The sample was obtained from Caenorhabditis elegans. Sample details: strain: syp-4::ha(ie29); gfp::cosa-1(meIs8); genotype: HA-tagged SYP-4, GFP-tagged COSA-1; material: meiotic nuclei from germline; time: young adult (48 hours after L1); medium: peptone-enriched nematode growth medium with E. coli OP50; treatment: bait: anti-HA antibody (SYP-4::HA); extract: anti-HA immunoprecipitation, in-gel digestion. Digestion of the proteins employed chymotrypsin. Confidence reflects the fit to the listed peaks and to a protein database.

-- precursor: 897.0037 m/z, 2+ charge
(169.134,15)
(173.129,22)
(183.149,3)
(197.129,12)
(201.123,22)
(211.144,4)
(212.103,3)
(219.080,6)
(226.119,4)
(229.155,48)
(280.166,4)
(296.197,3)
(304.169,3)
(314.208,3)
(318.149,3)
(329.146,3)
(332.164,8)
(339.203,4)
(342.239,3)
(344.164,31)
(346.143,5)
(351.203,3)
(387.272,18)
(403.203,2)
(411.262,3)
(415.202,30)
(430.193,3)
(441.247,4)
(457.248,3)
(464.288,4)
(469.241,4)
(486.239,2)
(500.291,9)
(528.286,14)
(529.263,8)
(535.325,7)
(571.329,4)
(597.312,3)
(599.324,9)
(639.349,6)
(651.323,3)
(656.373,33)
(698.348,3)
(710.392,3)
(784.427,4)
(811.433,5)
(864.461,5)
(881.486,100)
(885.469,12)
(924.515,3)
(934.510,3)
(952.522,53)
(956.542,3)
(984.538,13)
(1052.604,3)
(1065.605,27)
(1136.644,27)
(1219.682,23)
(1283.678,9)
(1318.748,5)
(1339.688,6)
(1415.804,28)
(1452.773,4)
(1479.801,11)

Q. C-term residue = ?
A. Leucine or isoleucine, i.e. L/I.

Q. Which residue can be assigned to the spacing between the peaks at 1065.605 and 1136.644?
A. The match is alanine (A): gap 71.039, residue mass 71.037.

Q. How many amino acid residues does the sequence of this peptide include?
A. The peptide has 17 residues.

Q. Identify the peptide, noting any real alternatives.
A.
1. SLLPVM[+15.9949]ALAPQPGDRVL, probability 99%

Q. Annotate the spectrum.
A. 387.272: y3+, 656.373: y6+, 784.427: y7+, 881.486: y8+, 441.247: y8++, 952.522: y9+, 1065.605: y10+, 1136.644: y11+, 1283.678: y12+, 1479.801: y14+, 201.123: b2+, 314.208: b3+, 411.262: b4+, 864.461: y8-NH3+, 934.510: y9-H2O+, 1219.682: y12-CH4SO+, 1318.748: y13-CH4SO+, 1415.804: y14-CH4SO+, 296.197: b3-H2O+, 639.349: b6-H2O+, 710.392: b7-H2O+, 173.129: a2+, 169.134: internal-PV-CO, 183.149: internal-LP-CO, 197.129: internal-PV, 211.144: internal-LP, 219.080: internal-M[+15.9949]A, 226.119: internal-PQ, 318.149: internal-VM[+15.9949]A, 332.164: internal-M[+15.9949]AL, 344.164: internal-PVM[+15.9949], 403.203: internal-M[+15.9949]ALA, 415.202: internal-PVM[+15.9949]A, 457.248: internal-LPVM[+15.9949], 528.286: internal-PVM[+15.9949]AL, 599.324: internal-PVM[+15.9949]ALA, 651.323: internal-PQPGDR

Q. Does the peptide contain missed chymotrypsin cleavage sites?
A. 2, located after L2 and L8.

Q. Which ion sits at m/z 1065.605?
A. The ion at m/z 1065.605 is y10+, corresponding to the last 10 residues (LAPQPGDRVL), charge 1+.

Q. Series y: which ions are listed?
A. y3, y6, y7, y8, y9, y10, y11, y12 and y14.